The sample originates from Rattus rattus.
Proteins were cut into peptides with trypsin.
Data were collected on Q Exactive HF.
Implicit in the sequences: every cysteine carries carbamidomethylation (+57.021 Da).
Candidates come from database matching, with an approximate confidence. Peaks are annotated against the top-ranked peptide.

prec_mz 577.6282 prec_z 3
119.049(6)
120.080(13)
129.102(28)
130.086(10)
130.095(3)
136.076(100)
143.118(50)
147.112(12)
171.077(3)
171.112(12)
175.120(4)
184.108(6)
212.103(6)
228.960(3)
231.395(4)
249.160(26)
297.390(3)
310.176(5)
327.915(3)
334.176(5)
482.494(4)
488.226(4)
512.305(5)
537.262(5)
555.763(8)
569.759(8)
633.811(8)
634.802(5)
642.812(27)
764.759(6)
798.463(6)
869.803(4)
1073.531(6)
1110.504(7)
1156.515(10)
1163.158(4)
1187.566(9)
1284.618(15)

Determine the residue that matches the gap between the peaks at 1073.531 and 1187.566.
Between the peaks lies a gap of 114.035, matching asparagine (N), for which the residue mass is 114.043.

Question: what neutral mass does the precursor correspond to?
Evaluating 3 × (m/z − 1.00728) gives 1729.863 Da.

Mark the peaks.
{"136.076": "immonium Y", "143.118": "a2", "129.102": "y1-H2O", "642.812": "y10++", "1284.618": "y10", "120.080": "immonium F", "171.112": "b2", "147.112": "y1", "130.086": "y1-NH3", "1187.566": "y9", "633.811": "y10-H2O++", "1073.531": "y8", "798.463": "y6", "184.108": "internal-PN-CO", "212.103": "internal-PN", "310.176": "y2", "537.262": "y8++", "334.176": "b3"}

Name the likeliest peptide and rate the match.
1) AVYLPNCDRKGFYK (almost certain, 99%)

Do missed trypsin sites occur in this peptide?
The peptide has 2, after R9 and K10.

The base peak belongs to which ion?
The peak at m/z 136.076 comes from immonium Y, that is, the immonium ion of tyrosine.

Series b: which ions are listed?
b2 and b3.

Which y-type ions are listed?
y1, y2, y6, y8, y9 and y10.